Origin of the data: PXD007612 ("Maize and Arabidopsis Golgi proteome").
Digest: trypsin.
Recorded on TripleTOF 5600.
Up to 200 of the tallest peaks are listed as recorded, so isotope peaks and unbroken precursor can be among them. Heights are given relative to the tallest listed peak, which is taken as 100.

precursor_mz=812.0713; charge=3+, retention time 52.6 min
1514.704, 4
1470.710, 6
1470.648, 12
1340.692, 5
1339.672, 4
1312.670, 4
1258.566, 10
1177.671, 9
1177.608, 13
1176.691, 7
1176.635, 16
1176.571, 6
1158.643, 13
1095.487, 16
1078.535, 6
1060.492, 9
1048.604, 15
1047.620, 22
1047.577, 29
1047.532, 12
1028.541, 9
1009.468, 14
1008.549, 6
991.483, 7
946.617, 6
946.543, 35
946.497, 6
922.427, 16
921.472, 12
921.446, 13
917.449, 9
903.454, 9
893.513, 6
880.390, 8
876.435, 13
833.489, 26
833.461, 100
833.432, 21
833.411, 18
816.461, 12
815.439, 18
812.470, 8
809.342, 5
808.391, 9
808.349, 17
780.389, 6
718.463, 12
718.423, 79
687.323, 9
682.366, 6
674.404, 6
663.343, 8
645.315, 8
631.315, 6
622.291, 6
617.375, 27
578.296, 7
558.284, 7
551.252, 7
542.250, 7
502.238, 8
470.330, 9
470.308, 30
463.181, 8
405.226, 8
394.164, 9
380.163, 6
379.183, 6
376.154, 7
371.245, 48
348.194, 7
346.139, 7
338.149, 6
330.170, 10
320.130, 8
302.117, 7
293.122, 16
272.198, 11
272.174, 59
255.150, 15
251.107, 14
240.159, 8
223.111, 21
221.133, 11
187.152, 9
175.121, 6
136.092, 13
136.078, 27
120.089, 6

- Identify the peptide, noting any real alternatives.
  YSQKDWLSSYETLDTFVVPR
ID confidence: confident, 99%

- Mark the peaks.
  175.121,y(1)
272.174,y(2)
371.245,y(3)
470.308,y(4)
617.375,y(5)
718.423,y(6)
833.461,y(7)
946.543,y(8)
1047.577,y(9)
1176.635,y(10)
1339.672,y(11)
1028.541,y(17)(2+)
251.107,b(2)
622.291,b(5)
808.349,b(6)
921.446,b(7)
1095.487,b(9)
1258.566,b(10)
255.150,y(2)-17
815.439,y(7)-18
1158.643,y(10)-18
903.454,b(7)-18
991.483,b(8)-17
1470.648,b(12)-18
223.111,a(2)
302.117,DW internal
330.170,TLD internal
348.194,TFV internal
376.154,YET-18 internal
394.164,YET internal
502.238,DWLS internal
136.078,imm. Y
809.342,b(6) 13C
1340.692,y(11) 13C

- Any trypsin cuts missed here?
  The count is 1, after K4.

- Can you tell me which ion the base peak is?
  The peak at m/z 833.461 comes from y(7), that is, the last 7 residues (DTFVVPR), charge 1+.

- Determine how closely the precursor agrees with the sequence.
  From the calculated m/z, 812.0690, an error of +2.8 ppm follows.